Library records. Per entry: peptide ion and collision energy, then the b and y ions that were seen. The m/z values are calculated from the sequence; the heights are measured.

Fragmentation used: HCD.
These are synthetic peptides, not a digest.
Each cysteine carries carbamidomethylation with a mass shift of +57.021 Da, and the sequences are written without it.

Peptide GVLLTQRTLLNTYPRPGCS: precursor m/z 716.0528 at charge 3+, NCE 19
106.050	1	y_1+
157.097	6	b_2+
270.181	26	b_3+
337.158	7	y_6++
383.265	7	b_4+
418.690	3	y_7++
420.155	4	y_4+
435.264	4	b_8++
469.213	1	y_8++
484.313	4	b_5+
491.806	6	b_9++
526.235	2	y_9++
548.348	7	b_10++
576.256	3	y_5+
582.777	2	y_10++
605.369	7	b_11++
655.893	26	b_12++
673.309	100	y_6+
689.843	1	y_12++
737.425	8	b_13++
767.893	4	y_13++
831.923	12	y_14++
836.372	16	y_7+
864.002	5	b_15++
869.520	3	b_8+
882.446	36	y_15++
937.420	11	y_8+
938.989	21	y_16++
982.604	11	b_9+
995.531	13	y_17++
1021.054	1	b_18++
1051.463	13	y_9+
1095.688	7	b_10+
1164.547	5	y_10+
1209.731	2	b_11+
1310.779	2	b_12+
1473.842	2	b_13+

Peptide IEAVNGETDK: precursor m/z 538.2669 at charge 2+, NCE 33
147.113	45	y_1+
243.134	59	b_2+
262.140	5	y_2+
314.171	21	b_3+
363.187	16	y_3+
549.251	17	y_5+
663.294	41	y_6+
762.363	24	y_7+
833.400	100	y_8+
962.443	39	y_9+

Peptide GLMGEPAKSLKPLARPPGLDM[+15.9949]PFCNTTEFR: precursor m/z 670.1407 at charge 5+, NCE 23
171.113	13	b_2+
175.119	4	y_1+
226.119	2	y_3++
302.153	2	b_3+
322.187	6	y_2+
384.188	2	y_6++
451.230	7	y_3+
464.203	6	y_7++
552.278	20	y_4+
586.264	9	y_9++
653.325	18	y_5+
677.047	29	b_20+++
726.059	100	b_21+++
767.368	28	y_6+
784.402	5	b_8+
807.432	11	b_23+++
927.399	30	y_7+

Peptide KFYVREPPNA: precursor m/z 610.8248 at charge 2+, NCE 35
204.098	4	y_2+
276.171	15	b_2+
301.151	26	y_3+
347.705	1	b_5++
398.203	63	y_4+
412.227	3	b_6++
439.234	6	b_3+
460.753	14	b_7++
509.279	7	b_8++
527.246	1	y_5+
538.302	4	b_4+
566.301	14	b_9++
683.347	17	y_6+
694.404	9	b_5+
782.416	30	y_7+
823.446	13	b_6+
920.499	7	b_7+
945.479	100	y_8+
1092.547	74	y_9+
1131.595	1	b_9+

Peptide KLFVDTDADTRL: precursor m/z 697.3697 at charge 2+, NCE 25
242.186	15	b_2+
389.251	92	y_3+
389.255	92	b_3+
488.323	12	b_4+
504.278	3	y_4+
575.315	14	y_5+
576.780	4	y_10++
603.350	14	b_5+
631.822	9	b_11++
633.322	5	y_11++
690.342	6	y_6+
791.389	22	y_7+
819.425	11	b_7+
906.416	37	y_8+
1005.485	100	y_9+
1005.489	100	b_9+
1152.553	62	y_10+
1265.637	25	y_11+

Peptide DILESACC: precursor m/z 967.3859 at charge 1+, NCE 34
179.048	23	y_1+
229.118	44	b_2+
339.079	100	y_2+
342.202	26	b_3+
410.116	9	y_3+
471.245	10	b_4+
497.148	5	y_4+
558.277	3	b_5+
626.191	1	y_5+
629.314	2	b_6+
739.275	1	y_6+
789.345	1	b_7+

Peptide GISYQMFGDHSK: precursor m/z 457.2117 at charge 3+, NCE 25
147.113	4	y_1+
171.113	39	b_2+
234.145	10	y_2+
258.145	6	b_3+
345.664	5	y_6++
371.204	14	y_3+
411.184	4	y_7++
475.213	19	y_8++
486.231	9	y_4+
543.252	53	y_5+
556.745	20	y_9++
600.261	100	y_10++
690.321	63	y_6+
821.361	74	y_7+
949.420	30	y_8+

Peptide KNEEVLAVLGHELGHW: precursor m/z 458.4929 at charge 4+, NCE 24
205.097	3	y_1+
243.145	1	b_2+
251.119	1	b_4++
300.653	2	b_5++
316.828	1	y_8+++
342.156	1	y_2+
349.851	5	y_9+++
357.195	5	b_6++
372.188	1	b_3+
373.530	2	y_10+++
389.685	4	y_6++
392.714	3	b_7++
399.178	2	y_3+
411.224	10	y_11+++
418.196	18	y_7++
442.248	1	b_8++
444.247	1	y_12+++
474.738	44	y_8++
501.230	23	b_4+
512.262	1	y_4+
524.272	49	y_9++
559.791	100	y_10++
600.299	64	b_5+
616.333	29	y_11++
641.304	2	y_5+
665.867	1	y_12++
713.383	15	b_6+
745.404	1	b_14++
778.363	1	y_6+
784.420	8	b_7+
835.385	4	y_7+
883.488	2	b_8+
948.469	2	y_8+

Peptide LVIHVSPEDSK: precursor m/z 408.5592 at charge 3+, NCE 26
147.113	45	y_1+
213.160	34	b_2+
234.145	59	y_2+
288.137	19	y_5++
449.717	95	y_8++
506.259	100	y_9++
555.793	87	y_10++
575.267	50	y_5+
649.403	14	b_6+
662.299	30	y_6+
761.368	49	y_7+

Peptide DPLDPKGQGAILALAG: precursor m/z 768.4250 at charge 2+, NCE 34
147.076	10	y_2+
213.087	12	b_2+
260.160	11	y_3+
326.171	37	b_3+
331.198	2	y_4+
426.217	1	b_8++
441.198	60	b_4+
444.282	2	y_5+
454.727	2	b_9++
490.246	64	b_10++
546.788	100	b_11++
603.330	50	b_12++
638.848	23	b_13++
666.346	2	b_6+
851.426	5	b_8+
908.447	2	b_9+
979.484	47	b_10+
1092.568	58	b_11+
1095.652	3	y_12+
1205.652	5	b_12+
1276.690	9	b_13+

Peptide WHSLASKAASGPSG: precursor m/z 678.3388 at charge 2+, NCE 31
163.071	1	y_2+
260.124	21	y_3+
317.146	11	y_4+
324.146	100	b_2+
404.178	8	y_5+
411.178	14	b_3+
475.215	3	y_6+
524.262	2	b_4+
546.252	4	y_7+
585.299	35	y_13++
595.299	5	b_5+
597.307	2	b_12++
640.823	2	b_13++
674.347	5	y_8+
682.331	3	b_6+
761.379	12	y_9+
810.426	2	b_7+
832.416	15	y_10+
881.463	2	b_8+
945.500	13	y_11+
952.500	5	b_9+
1032.532	59	y_12+
1039.532	3	b_10+
1169.591	2	y_13+

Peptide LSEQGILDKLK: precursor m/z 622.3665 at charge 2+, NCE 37
147.113	44	y_1+
201.123	37	b_2+
260.197	38	y_2+
308.705	1	y_5++
388.292	52	y_3+
457.787	7	y_8++
458.225	2	b_4+
503.319	41	y_4+
515.246	13	b_5+
522.308	2	y_9++
565.824	17	y_10++
616.403	72	y_5+
628.330	4	b_6+
729.487	18	y_6+
786.508	100	y_7+
914.567	20	y_8+
984.536	9	b_9+
1043.609	21	y_9+
1097.620	2	b_10+
1130.642	33	y_10+

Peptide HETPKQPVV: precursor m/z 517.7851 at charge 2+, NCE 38
118.086	2	y_1+
217.155	16	y_2+
267.109	100	b_2+
297.156	2	b_5++
314.207	38	y_3+
361.185	15	b_6++
368.156	71	b_3+
409.711	21	b_7++
442.266	3	y_4+
459.246	5	b_8++
465.209	3	b_4+
570.361	2	y_5+
593.304	21	b_5+
667.414	5	y_6+
721.363	11	b_6+
768.461	4	y_7+
897.504	1	y_8+